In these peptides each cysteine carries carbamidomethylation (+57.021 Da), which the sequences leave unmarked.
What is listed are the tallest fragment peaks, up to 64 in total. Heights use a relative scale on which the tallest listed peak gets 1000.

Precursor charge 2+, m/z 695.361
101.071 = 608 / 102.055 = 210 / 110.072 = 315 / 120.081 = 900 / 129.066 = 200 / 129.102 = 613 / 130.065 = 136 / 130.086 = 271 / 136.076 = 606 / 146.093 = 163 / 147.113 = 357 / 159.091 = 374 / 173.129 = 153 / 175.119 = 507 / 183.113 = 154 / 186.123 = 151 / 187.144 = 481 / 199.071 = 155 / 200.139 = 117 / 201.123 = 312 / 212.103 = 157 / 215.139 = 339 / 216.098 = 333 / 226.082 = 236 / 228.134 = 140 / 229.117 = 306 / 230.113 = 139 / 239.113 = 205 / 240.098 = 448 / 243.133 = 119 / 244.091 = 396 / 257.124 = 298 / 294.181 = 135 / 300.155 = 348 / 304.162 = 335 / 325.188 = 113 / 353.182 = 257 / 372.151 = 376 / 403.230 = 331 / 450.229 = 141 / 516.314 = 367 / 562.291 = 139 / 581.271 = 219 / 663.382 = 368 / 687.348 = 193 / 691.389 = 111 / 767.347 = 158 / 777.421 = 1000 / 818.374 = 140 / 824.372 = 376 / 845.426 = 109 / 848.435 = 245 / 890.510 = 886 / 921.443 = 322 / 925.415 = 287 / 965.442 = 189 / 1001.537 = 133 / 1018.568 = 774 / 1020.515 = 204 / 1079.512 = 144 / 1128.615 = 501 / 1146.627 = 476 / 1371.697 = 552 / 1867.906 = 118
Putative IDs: {"NEQQLNFLVER": "99%"}
Calculated monoisotopic mass: 1388.7048 Da; Backbone bonds with an ion: 9 of 10; Protein: C2 domain-containing protein (NEMVEDRAFT_v1g242832, A7S4P7); Taxon: Nematostella vectensis; Measured neutral mass: 1388.707 Da; Order taken from the database: N1-E2
Marked peaks:
101.071 = 608 [immonium Q] / 102.055 = 210 [immonium E] / 110.072 = 315 [none] / 120.081 = 900 [immonium F] / 129.066 = 200 [none] / 129.102 = 613 [none] / 130.065 = 136 [none] / 130.086 = 271 [none] / 136.076 = 606 [none] / 146.093 = 163 [none] / 147.113 = 357 [none] / 159.091 = 374 [none] / 173.129 = 153 [none] / 175.119 = 507 [y1] / 183.113 = 154 [none] / 186.123 = 151 [none] / 187.144 = 481 [none] / 199.071 = 155 [none] / 200.139 = 117 [none] / 201.123 = 312 [none] / 212.103 = 157 [none] / 215.139 = 339 [none] / 216.098 = 333 [a2] / 226.082 = 236 [b2-H2O] / 228.134 = 140 [none] / 229.117 = 306 [none] / 230.113 = 139 [none] / 239.113 = 205 [none] / 240.098 = 448 [none] / 243.133 = 119 [none] / 244.091 = 396 [b2] / 257.124 = 298 [none] / 294.181 = 135 [none] / 300.155 = 348 [none] / 304.162 = 335 [y2] / 325.188 = 113 [none] / 353.182 = 257 [none] / 372.151 = 376 [b3] / 403.230 = 331 [y3] / 450.229 = 141 [none] / 516.314 = 367 [y4] / 562.291 = 139 [none] / 581.271 = 219 [none] / 663.382 = 368 [y5] / 687.348 = 193 [none] / 691.389 = 111 [none] / 767.347 = 158 [none] / 777.421 = 1000 [y6] / 818.374 = 140 [none] / 824.372 = 376 [none] / 845.426 = 109 [none] / 848.435 = 245 [none] / 890.510 = 886 [y7] / 921.443 = 322 [none] / 925.415 = 287 [none] / 965.442 = 189 [none] / 1001.537 = 133 [y8-NH3] / 1018.568 = 774 [y8] / 1020.515 = 204 [none] / 1079.512 = 144 [none] / 1128.615 = 501 [y9-H2O] / 1146.627 = 476 [y9] / 1371.697 = 552 [none] / 1867.906 = 118 [none]

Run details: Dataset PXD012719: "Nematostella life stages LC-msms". Organism(s): Nematostella vectensis. The peptides come from proteins digested with trypsin. The instrument was Q Exactive. Multiply charged fragments may be listed at their singly charged m/z, since the data were charge-deconvoluted.